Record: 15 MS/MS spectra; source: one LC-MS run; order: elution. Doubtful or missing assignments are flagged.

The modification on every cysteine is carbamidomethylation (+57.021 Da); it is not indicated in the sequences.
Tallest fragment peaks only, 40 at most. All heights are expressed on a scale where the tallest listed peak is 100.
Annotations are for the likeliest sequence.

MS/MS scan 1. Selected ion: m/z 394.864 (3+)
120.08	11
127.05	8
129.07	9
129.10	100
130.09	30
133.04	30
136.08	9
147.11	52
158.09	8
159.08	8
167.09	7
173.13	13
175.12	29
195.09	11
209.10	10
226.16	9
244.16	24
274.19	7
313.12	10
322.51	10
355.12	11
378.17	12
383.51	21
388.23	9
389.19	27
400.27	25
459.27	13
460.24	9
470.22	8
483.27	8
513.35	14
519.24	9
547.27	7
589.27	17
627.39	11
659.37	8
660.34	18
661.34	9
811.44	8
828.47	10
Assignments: 147.11 -> y1 +K, 244.16 -> y2 +P, 400.27 -> y3 +R, 513.35 -> y4 +L, 627.39 -> y5 +N, 828.47 -> y7 +SN, 483.27 -> y8++ +H, 322.51 -> y8+++, 355.12 -> b3 +CGH, 470.22 -> b8++, 129.10 -> y1-H2O, 130.09 -> y1-NH3, 226.16 -> y2-H2O, 811.44 -> y7-NH3, 133.04 -> a1, 389.19 -> precursor-NH3+++
Interpretation: CGHSNNLRPK
Estimated probability: 0.99
Next best: -
Stretches of unproven order: C1-G2, S4-N5

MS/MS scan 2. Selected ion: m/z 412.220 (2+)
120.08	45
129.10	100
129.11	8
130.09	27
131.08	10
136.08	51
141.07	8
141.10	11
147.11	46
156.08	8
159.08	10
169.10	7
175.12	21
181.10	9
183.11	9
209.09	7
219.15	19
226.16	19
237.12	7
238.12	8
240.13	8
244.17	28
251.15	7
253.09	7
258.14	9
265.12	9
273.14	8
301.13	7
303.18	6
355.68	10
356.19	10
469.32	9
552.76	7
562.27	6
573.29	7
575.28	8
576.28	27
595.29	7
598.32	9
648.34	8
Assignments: nothing assigned
Interpretation: no confident match

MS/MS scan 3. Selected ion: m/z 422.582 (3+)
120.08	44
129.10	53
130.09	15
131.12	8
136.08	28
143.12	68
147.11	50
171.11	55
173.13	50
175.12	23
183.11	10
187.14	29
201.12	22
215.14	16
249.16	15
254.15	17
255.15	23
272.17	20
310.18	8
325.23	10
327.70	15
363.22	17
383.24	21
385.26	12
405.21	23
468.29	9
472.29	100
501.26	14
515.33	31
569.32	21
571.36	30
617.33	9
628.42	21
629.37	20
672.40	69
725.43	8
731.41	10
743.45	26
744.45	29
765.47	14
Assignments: 175.12 -> y1 +R, 515.33 -> y4 +INL, 628.42 -> y5 +I, 765.47 -> y6 +H, 383.24 -> y6++, 468.29 -> y8++ +GI, 569.32 -> y10++ +SD, 501.26 -> b5
Interpretation: KSDGIHIINLR
Estimated probability: 0.90
Next best: -
Stretches of unproven order: S2-D3, G4-I5, I8-L10

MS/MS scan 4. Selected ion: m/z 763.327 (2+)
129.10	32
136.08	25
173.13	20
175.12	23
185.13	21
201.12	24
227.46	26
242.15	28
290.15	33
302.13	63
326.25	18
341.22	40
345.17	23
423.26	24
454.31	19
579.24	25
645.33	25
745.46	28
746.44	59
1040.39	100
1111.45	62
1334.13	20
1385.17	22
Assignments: 175.12 -> y1 +R, 290.15 -> y2 +D, 579.24 -> y5 +SSD, 1040.39 -> y10, 1111.45 -> y11 +A, 302.13 -> b3 +SDV, 185.13 -> int LA, 242.15 -> int LAG, 341.22 -> int VLAG
Interpretation: SDVLAGGSEMSSDDR
Estimated probability: 0.90
Next best: -
Stretches of unproven order: S1-V3, G6-M10, S11-D13

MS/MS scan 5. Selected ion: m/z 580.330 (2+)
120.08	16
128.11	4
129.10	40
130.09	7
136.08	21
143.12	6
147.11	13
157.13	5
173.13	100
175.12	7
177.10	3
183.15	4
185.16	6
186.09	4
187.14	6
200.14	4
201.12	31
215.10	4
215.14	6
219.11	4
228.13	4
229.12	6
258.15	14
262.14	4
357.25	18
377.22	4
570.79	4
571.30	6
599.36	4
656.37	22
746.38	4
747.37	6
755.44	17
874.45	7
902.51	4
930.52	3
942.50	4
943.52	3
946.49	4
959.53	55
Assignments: 147.11 -> y1 +K, 357.25 -> y3 +PL, 599.36 -> y5 +NQ, 656.37 -> y6 +G, 755.44 -> y7 +V, 902.51 -> y8 +F, 959.53 -> y9 +G, 201.12 -> b2 +TV, 258.15 -> b3 +G, 129.10 -> y1-H2O, 130.09 -> y1-NH3, 942.50 -> y9-NH3, 173.13 -> a2, 120.08 -> F immonium
Interpretation: TVGFVGNQPLK
Estimated probability: 0.99
Next best: -
Stretches of unproven order: T1-V2, N7-Q8, P9-L10

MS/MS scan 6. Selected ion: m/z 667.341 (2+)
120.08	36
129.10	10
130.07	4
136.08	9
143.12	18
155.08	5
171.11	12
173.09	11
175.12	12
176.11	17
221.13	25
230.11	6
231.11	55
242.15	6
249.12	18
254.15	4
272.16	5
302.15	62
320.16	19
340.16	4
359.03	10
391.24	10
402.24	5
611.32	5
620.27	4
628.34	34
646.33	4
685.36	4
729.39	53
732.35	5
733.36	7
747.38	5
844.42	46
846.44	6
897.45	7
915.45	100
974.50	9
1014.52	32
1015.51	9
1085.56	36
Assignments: 175.12 -> y1 +R, 402.24 -> y3 +NL, 628.34 -> y5 +PE, 729.39 -> y6 +T, 844.42 -> y7 +D, 915.45 -> y8 +A, 1014.52 -> y9 +V, 1085.56 -> y10 +A, 249.12 -> b2 +FT, 320.16 -> b3 +A, 611.32 -> y5-NH3, 897.45 -> y8-H2O, 231.11 -> b2-H2O, 302.15 -> b3-H2O, 221.13 -> a2, 143.12 -> int AV-CO, 155.08 -> int TA-H2O, 171.11 -> int AV, 173.09 -> int TA, 242.15 -> int AVA, 254.15 -> int TAV-H2O, 272.16 -> int TAV, 120.08 -> F immonium
Interpretation: FTAVADTPENLR
Estimated probability: 0.99
Next best: -
Stretches of unproven order: F1-T2, P8-E9, N10-L11

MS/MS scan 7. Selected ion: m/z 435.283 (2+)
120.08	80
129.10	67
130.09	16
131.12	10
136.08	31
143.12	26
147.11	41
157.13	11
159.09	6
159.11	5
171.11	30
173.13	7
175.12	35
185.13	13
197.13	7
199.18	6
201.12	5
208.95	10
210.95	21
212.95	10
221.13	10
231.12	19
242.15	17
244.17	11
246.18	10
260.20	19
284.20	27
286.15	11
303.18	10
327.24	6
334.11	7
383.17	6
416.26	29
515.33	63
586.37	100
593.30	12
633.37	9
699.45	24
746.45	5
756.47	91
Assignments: 175.12 -> y1 +R, 303.18 -> y2 +Q, 416.26 -> y3 +I, 515.33 -> y4 +V, 586.37 -> y5 +A, 699.45 -> y6 +L, 756.47 -> y7 +G, 171.11 -> b2 +IG, 284.20 -> b3 +L, 286.15 -> y2-NH3, 143.12 -> a2, 157.13 -> int LA-CO, 185.13 -> int LA, 242.15 -> int IQ
Interpretation: IGLAVIQR
Estimated probability: 0.99
Next best: -
Stretches of unproven order: none

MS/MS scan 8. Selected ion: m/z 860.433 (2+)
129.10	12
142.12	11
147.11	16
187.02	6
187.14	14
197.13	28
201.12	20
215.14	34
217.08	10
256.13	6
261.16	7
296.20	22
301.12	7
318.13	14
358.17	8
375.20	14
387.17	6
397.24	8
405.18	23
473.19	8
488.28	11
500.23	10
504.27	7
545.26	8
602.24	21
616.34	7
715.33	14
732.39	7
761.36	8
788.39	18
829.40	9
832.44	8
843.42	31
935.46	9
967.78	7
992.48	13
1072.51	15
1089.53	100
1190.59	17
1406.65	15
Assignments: 147.11 -> y1 +K, 261.16 -> y2 +N, 375.20 -> y3 +N, 488.28 -> y4 +I, 616.34 -> y5 +Q, 788.39 -> y7 +GD, 935.46 -> y8 +F, 992.48 -> y9 +G, 1089.53 -> y10 +P, 545.26 -> y10++, 1190.59 -> y11 +T, 1406.65 -> y13 +TD, 215.14 -> b2 +LT, 129.10 -> y1-H2O, 1072.51 -> y10-NH3, 197.13 -> b2-H2O, 296.20 -> b3-H2O, 397.24 -> b4-H2O, 187.14 -> a2, 201.12 -> int TV, 217.08 -> int TD, 256.13 -> int TPG, 301.12 -> int GDQ, 318.13 -> int TDT
Interpretation: LTVTDTPGFGDQINNK
Estimated probability: 0.99
Next best: -
Stretches of unproven order: L1-T2, T4-D5, G10-D11

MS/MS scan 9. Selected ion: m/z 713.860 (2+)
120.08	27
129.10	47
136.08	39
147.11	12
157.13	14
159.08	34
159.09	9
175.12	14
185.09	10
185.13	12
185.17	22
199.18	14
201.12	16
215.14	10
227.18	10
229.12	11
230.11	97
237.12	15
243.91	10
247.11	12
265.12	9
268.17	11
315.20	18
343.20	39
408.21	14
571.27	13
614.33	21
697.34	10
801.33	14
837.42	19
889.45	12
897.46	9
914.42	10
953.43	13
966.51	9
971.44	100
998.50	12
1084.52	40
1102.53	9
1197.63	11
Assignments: 147.11 -> y1 +K, 408.21 -> y4 +SSS, 571.27 -> y5 +Y, 801.33 -> y7 +DD, 914.42 -> y8 +I, 971.44 -> y9 +G, 1084.52 -> y10 +L, 159.08 -> b2 +SA, 230.11 -> b3 +A, 343.20 -> b4 +L, 129.10 -> y1-H2O, 953.43 -> y9-H2O, 315.20 -> a4, 157.13 -> int AL-CO, 185.13 -> int AL, 199.18 -> int LL-CO, 201.12 -> int ID-CO, 227.18 -> int LL, 229.12 -> int ID, 136.08 -> Y immonium
Interpretation: SAALLGIDDYSSSK
Estimated probability: 0.99
Next best: -
Stretches of unproven order: S1-A2

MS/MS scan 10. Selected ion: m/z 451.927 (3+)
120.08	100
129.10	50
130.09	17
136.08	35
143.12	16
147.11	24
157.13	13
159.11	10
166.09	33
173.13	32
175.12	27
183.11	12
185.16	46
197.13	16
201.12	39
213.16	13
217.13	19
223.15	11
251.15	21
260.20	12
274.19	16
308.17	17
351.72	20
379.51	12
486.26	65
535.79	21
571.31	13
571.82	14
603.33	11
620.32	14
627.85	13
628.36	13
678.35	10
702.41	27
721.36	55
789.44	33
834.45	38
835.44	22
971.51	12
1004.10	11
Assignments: 175.12 -> y1 +R, 721.36 -> y6, 834.45 -> y7 +I, 971.51 -> y8 +H, 486.26 -> y8++, 535.79 -> y9++ +V, 571.31 -> y10++ +A, 627.85 -> y11++ +I, 213.16 -> b2 +VI, 185.16 -> a2, 223.15 -> int HI-CO, 251.15 -> int HI, 308.17 -> int AVH, 120.08 -> F immonium, 571.82 -> y10++ 13C
Interpretation: VIAVHIDNGFLR
Estimated probability: 0.99
Next best: -
Stretches of unproven order: D7-L11

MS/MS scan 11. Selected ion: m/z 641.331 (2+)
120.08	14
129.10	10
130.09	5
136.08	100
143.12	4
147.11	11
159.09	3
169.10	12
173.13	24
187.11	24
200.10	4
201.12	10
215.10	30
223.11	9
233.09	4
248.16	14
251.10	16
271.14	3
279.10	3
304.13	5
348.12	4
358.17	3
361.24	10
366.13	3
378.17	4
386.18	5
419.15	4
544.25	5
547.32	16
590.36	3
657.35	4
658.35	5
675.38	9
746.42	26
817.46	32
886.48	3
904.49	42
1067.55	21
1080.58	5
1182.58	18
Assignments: 147.11 -> y1 +K, 248.16 -> y2 +T, 361.24 -> y3 +L, 547.32 -> y4 +W, 675.38 -> y5 +Q, 746.42 -> y6 +A, 817.46 -> y7 +A, 904.49 -> y8 +S, 1067.55 -> y9 +Y, 1182.58 -> y10 +D, 215.10 -> b2 +VD, 378.17 -> b3 +Y, 129.10 -> y1-H2O, 130.09 -> y1-NH3, 658.35 -> y5-NH3, 886.48 -> y8-H2O, 187.11 -> a2, 200.10 -> int AQ, 223.11 -> int YS-CO, 233.09 -> int YS-H2O, 251.10 -> int YS, 271.14 -> int AAQ, 279.10 -> int DY, 348.12 -> int DYS-H2O, 366.13 -> int DYS, 386.18 -> int AQW, 136.08 -> Y immonium, 159.09 -> W immonium
Interpretation: VDYSAAQWLTK
Estimated probability: 0.99
Next best: -
Stretches of unproven order: none

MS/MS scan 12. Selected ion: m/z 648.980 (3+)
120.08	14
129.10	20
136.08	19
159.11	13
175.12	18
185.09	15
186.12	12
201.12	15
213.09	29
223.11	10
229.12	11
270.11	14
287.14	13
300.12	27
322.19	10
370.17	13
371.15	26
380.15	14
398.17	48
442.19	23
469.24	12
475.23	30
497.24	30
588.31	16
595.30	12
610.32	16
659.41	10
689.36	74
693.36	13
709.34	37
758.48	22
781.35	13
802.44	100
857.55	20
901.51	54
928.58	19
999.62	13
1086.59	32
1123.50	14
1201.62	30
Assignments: 175.12 -> y1 +R, 322.19 -> y2 +F, 595.30 -> y4 +CL, 709.34 -> y5 +N, 781.35 -> b7, 1123.50 -> b10 +LDN, 159.11 -> a2, 120.08 -> F immonium
Interpretation: SVLHNDDLDNINCLFR
Estimated probability: 0.90
Next best: -
Stretches of unproven order: S1-D7, L8-N10, C13-L14

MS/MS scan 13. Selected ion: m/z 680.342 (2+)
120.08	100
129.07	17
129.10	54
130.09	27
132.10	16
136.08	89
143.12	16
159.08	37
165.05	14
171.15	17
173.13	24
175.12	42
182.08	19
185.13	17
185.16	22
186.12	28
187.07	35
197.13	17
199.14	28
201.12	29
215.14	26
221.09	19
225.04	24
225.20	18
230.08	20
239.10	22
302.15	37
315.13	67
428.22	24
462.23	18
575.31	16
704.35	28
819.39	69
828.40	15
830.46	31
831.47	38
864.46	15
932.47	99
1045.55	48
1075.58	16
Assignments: 175.12 -> y1 +R, 462.23 -> y4 +TGE, 575.31 -> y5 +L, 704.35 -> y6 +E, 819.39 -> y7 +D, 932.47 -> y8 +I, 1045.55 -> y9 +I, 187.07 -> b2 +DA, 315.13 -> b3 +Q, 428.22 -> b4 +I, 159.08 -> a2
Interpretation: DAQIIDELTGER
Estimated probability: 0.99
Next best: -
Stretches of unproven order: D1-A2, T9-E11

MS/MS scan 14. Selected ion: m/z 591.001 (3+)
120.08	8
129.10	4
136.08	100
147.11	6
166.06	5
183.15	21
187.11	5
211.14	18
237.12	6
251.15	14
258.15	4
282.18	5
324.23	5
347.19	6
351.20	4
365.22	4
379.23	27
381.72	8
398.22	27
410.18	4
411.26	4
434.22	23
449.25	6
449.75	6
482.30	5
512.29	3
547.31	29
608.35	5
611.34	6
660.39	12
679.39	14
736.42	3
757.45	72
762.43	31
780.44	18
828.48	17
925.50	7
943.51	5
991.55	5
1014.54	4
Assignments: 147.11 -> y1 +K, 347.19 -> y3 +AE, 434.22 -> y4 +S, 547.31 -> y5 +I, 660.39 -> y6 +I, 757.45 -> y7 +P, 379.23 -> y7++, 828.48 -> y8 +A, 991.55 -> y9 +Y, 251.15 -> b2 +IH, 398.22 -> b3 +F, 608.35 -> b5 +PL, 679.39 -> b6 +A, 780.44 -> b7 +T, 943.51 -> b8 +Y, 1014.54 -> b9 +A, 129.10 -> y1-H2O, 258.15 -> y2-H2O, 762.43 -> b7-H2O, 381.72 -> b7-H2O++, 925.50 -> b8-H2O, 183.15 -> int PL-CO, 211.14 -> int PL, 282.18 -> int PLA, 324.23 -> int PII, 411.26 -> int PIIS, 482.30 -> int PIISA, 611.34 -> int PIISAE, 120.08 -> F immonium, 136.08 -> Y immonium
Interpretation: IHFPLATYAPIISAEK
Estimated probability: 0.99
Next best: -
Stretches of unproven order: I1-H2, P4-L5, A14-E15

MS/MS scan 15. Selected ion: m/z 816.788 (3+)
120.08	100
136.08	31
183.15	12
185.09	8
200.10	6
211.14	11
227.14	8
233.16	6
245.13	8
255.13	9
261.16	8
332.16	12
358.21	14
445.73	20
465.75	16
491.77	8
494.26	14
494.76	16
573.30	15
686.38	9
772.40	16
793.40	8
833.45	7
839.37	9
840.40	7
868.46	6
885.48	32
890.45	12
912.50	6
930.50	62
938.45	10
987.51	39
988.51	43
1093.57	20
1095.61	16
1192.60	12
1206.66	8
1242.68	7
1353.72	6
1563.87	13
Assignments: 686.38 -> y6, 833.45 -> y7 +F, 930.50 -> y8 +P, 465.75 -> y8++, 1093.57 -> y9 +Y, 1206.66 -> y10 +L, 1353.72 -> y11 +F, 1563.87 -> y13 +PL, 185.09 -> b2 +SP, 332.16 -> b3 +F, 573.30 -> b5 +LQ, 772.40 -> b7 +AQ, 885.48 -> b8 +I, 1095.61 -> b10 +PL, 1242.68 -> b11 +F, 912.50 -> y8-H2O, 868.46 -> b8-NH3, 183.15 -> int IP-CO, 200.10 -> int QA, 211.14 -> int IP, 233.16 -> int FL-CO, 245.13 -> int PF, 261.16 -> int FL, 358.21 -> int PFL, 120.08 -> F immonium, 136.08 -> Y immonium
Interpretation: SPFLQAQIPLFLYPFLHTTSK
Estimated probability: 0.99
Next best: -
Stretches of unproven order: S1-P2, L4-Q5, A6-Q7, P9-L10, L16-K21

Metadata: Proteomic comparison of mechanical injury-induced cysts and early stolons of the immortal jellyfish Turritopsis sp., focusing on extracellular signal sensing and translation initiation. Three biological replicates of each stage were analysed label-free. The sample: organism: Turritopsis sp; material: cyst; treatment: mechanical injury. Proteolysis was carried out with trypsin. The measurements used LTQ Orbitrap as the mass spectrometer and HCD for fragmentation.